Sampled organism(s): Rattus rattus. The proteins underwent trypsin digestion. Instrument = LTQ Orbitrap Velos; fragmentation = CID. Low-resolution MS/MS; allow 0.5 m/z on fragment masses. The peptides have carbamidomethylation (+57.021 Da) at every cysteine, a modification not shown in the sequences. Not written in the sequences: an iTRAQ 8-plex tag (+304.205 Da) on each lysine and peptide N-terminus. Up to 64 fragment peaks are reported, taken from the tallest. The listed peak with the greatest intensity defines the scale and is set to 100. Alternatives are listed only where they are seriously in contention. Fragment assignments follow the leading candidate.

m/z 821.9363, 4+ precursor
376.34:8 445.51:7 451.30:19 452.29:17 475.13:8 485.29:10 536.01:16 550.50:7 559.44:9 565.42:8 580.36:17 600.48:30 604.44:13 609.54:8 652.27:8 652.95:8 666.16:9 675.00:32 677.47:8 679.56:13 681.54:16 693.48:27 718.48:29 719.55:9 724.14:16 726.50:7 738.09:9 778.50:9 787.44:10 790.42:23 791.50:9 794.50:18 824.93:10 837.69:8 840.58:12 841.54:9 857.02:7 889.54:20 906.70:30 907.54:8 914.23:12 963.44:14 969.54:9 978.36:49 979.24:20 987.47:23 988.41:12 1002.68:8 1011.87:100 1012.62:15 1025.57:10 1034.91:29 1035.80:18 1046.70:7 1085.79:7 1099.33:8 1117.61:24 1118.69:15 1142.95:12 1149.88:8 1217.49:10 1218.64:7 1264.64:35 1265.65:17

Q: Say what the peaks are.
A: 376.34: b(1); 451.30: y(1); 580.36: y(2); 604.44: b(3); 693.48: y(3); 718.48: b(4); 719.55: b(4) M+1; 778.50: b(12)-18^2; 787.44: b(12)^2 or a(5); 840.58: y(4); 914.23: y(14)^2; 978.36: y(15)^2; 1025.57: y(6); 1099.33: y(17)^2; 1149.88: y(18)^2

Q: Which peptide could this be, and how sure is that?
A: AVENPTATEIQDVCSAVGLNAFLEK 0.99

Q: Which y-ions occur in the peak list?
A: y1, y2, y3, y4, y6, y14, y15, y17 and y18.

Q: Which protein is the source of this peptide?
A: Signal recognition particle 19 kDa protein (Srp19, A0A8I6AFH8, Rattus norvegicus), residues 40 to 64.

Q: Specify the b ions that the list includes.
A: b1, b3 and b4.

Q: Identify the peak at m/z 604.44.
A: Peak at m/z 604.44, assigned b(3): the first 3 residues (AVE), charge 1+.